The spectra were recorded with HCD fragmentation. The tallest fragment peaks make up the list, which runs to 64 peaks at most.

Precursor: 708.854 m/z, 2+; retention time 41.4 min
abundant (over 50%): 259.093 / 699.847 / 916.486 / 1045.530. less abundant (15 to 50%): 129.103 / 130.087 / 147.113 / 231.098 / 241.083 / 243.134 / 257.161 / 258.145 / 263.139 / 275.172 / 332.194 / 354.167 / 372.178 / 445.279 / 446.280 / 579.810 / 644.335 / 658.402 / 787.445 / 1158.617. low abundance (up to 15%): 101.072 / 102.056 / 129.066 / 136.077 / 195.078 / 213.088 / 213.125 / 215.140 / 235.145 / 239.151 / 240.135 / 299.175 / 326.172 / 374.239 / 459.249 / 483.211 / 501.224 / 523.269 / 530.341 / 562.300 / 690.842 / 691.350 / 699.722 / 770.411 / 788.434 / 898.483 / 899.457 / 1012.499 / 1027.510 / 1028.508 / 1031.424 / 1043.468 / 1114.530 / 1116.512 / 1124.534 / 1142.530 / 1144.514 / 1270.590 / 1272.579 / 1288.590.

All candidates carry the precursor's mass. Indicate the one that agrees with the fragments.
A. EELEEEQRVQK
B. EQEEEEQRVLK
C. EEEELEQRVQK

A, sequence EELEEEQRVQK. Ion matches (b and y): 18 for A, 3 for B and 13 for C.

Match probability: 99%
Peaks accounted for:
* 147.113 = y1
* 275.172 = y2
* 374.239 = y3
* 530.341 = y4
* 658.402 = y5
* 787.445 = y6
* 916.486 = y7
* 1045.530 = y8
* 523.269 = y8^2
* 1158.617 = y9
* 579.810 = y9^2
* 644.335 = y10^2
* 259.093 = b2
* 372.178 = b3
* 501.224 = b4
* 1043.468 = b8
* 1142.530 = b9
* 1270.590 = b10
* 129.103 = y1-18
* 130.087 = y1-17
* 257.161 = y2-18
* 258.145 = y2-17
* 770.411 = y6-17
* 898.483 = y7-18
* 899.457 = y7-17
* 1027.510 = y8-18
* 1028.508 = y8-17
* 241.083 = b2-18
* 354.167 = b3-18
* 483.211 = b4-18
* 1124.534 = b9-18
* 102.056 = a1
* 231.098 = a2
* 699.847 = precursor-18^2
* 215.140 = internal EL-28
* 243.134 = internal EL
* 101.072 = Imm-Q